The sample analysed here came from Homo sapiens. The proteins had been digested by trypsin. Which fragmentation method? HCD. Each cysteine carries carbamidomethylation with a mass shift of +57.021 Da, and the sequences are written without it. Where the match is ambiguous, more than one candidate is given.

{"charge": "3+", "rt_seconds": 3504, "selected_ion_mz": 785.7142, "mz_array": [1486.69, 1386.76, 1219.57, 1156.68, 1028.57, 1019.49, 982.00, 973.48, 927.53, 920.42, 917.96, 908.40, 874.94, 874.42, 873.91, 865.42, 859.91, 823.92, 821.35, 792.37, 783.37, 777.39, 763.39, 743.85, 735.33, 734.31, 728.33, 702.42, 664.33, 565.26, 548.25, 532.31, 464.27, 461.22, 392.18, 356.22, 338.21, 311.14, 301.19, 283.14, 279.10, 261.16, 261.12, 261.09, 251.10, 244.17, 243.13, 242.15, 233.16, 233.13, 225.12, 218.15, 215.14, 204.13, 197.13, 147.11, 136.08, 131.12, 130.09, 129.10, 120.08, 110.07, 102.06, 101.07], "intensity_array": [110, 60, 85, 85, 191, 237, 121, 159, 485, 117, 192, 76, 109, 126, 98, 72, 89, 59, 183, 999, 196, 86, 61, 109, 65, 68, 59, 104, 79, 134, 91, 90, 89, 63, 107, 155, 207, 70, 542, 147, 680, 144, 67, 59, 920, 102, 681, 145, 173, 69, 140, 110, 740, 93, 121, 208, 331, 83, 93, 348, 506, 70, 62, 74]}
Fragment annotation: {"y1 +K": 147.11, "y2 +A": 218.15, "y5 +SNL": 532.31, "y9": 927.53, "y9(2+)": 464.27, "y10 +T": 1028.57, "y13 +TEK": 1386.76, "y15(2+) +ME": 823.92, "y17(2+) +ST": 917.96, "y18(2+) +Q": 982.00, "b2 +DY": 279.10, "b3 +I": 392.18, "y1-H2O": 129.10, "y1-NH3": 130.09, "y18-NH3(2+)": 973.48, "b2-H2O": 261.09, "b7-H2O": 821.35, "a2": 251.10, "imm Q": 101.07, "imm E": 102.06, "imm Y": 136.08}
Peptide candidates:
#1 DYIQSTMETEKTPQGLSNLAK isolated at M+1, probability 85%
Elemental formula: C100H164N26O37S
Backbone bonds with an ion: 10 of 20
Protein match: EKC/KEOPS complex subunit TP53RK (TP53RK, Q96S44)
Species: Homo sapiens
Precursor neutral mass: 2354.121 Da (M+1 peak)